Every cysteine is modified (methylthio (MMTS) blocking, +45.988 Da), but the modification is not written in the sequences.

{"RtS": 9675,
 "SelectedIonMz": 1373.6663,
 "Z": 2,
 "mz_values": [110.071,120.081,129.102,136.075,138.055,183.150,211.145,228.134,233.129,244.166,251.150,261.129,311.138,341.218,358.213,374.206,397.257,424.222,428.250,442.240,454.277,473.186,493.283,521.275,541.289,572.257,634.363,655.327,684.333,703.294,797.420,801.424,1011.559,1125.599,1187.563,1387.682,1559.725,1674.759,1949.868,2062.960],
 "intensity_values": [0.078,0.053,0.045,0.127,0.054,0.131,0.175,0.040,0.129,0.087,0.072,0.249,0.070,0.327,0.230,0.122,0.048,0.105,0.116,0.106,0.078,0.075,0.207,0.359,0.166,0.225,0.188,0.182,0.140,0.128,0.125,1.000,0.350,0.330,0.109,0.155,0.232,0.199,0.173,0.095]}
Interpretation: YPIFYLFQDGDFDNPLPYSGHIK
Match confidence: very strong
Modifications: none
Molecular formula: C133H180N28O36
Calculated monoisotopic mass: 2745.3115 Da
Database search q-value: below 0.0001
Protein: Endoplasmic reticulum protein 29 (ERP29, F1NRM8)
Protein positions: 106-128
Observed mass: 2745.318 Da
Residues whose order the peaks leave open: Y1-I3, F7-Q8, G10-D11, F12-D13, P15-L16, P17-S19, H21-K23
Peak labels: [(397.26, "y3"), (454.28, "y4"), (801.42, "y7"), (1011.56, "y9"), (1125.60, "y10"), (1387.68, "y12"), (1559.73, "y14"), (1674.76, "y15"), (1949.87, "y17"), (2062.96, "y18"), (374.21, "b3"), (521.28, "b4"), (684.33, "b5"), (797.42, "b6"), (1187.56, "b9"), (129.10, "y1-18"), (233.13, "a2"), (183.15, "internal-PI-28"), (211.15, "internal-PI"), (251.15, "internal-HI"), (311.14, "internal-FY"), (358.21, "internal-PIF"), (424.22, "internal-IFY"), (110.07, "immonium H"), (120.08, "immonium F"), (136.08, "immonium Y")]

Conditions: The sample was obtained from Gallus gallus. Sample details: strain: specific-pathogen-free White Leghorn; material: spleen; time: 4 days post-infection. Proteins were cut into peptides with trypsin. The instrument used was Q Exactive.